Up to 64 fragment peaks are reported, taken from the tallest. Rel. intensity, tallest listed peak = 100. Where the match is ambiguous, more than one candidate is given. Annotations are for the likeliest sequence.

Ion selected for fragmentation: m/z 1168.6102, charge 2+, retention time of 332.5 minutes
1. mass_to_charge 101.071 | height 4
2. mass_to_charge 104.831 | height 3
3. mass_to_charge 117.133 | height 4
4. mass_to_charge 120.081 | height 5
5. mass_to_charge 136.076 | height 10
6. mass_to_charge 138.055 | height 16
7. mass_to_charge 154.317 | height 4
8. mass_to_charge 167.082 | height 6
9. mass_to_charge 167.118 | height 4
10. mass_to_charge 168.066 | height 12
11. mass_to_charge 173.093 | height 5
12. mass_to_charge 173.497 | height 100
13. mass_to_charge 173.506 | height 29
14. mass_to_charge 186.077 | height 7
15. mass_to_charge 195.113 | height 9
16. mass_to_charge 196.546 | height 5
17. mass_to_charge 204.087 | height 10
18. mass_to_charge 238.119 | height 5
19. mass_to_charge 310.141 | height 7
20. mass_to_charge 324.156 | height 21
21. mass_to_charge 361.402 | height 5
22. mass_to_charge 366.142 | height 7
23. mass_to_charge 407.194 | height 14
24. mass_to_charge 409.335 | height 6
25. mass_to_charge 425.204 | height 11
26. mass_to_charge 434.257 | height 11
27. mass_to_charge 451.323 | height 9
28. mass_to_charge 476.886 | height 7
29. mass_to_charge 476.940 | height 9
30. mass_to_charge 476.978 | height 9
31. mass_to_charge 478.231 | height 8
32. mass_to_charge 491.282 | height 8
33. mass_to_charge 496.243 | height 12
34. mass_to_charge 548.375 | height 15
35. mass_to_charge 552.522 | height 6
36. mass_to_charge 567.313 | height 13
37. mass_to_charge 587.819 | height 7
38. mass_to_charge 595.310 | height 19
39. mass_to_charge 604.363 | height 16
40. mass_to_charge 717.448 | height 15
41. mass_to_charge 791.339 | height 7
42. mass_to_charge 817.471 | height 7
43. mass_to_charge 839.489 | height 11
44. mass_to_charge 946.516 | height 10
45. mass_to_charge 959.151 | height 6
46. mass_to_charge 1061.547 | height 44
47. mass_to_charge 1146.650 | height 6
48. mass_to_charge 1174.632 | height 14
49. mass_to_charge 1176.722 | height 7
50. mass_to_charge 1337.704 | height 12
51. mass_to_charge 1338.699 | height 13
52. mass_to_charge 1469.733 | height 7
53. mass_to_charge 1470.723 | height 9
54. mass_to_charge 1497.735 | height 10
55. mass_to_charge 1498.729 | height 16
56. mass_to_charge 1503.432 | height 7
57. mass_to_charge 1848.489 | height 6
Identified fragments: 136.076 imm(Y), 324.156 int PPE, 425.204 int PPET, 434.257 b_1, 491.282 b_2, 496.243 int PPETA, 595.310 int PPETAV, 604.363 b_3, 717.448 b_4, 839.489 y_8, 946.516 b_6, 1061.547 b_7, 1174.632 b_8, 1337.704 b_9, 1338.699 b_9 M+1, 1469.733 a_10, 1497.735 b_10, 1498.729 b_10 M+1
Match: [+304.2071]-EGILNDDIYC[+57.0215]PPETAVLL
Confidence in the match: firm
Monoisotopic mass: 2335.1942 Da
Mass error: +5.0 ppm
Bonds covered: 9 of 17
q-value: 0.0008
Protein: Moesin (Msn, P26041)
Residues: 108-125

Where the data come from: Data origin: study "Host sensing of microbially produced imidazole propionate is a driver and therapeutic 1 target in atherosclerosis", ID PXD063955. In terms of species, the sample is from Mus musculus. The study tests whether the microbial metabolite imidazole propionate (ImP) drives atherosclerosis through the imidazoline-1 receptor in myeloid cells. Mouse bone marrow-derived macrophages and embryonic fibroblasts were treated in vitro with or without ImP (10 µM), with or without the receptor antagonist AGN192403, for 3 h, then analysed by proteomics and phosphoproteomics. The proteins underwent trypsin digestion. Precursors were fragmented using HCD; instrument: Orbitrap Fusion.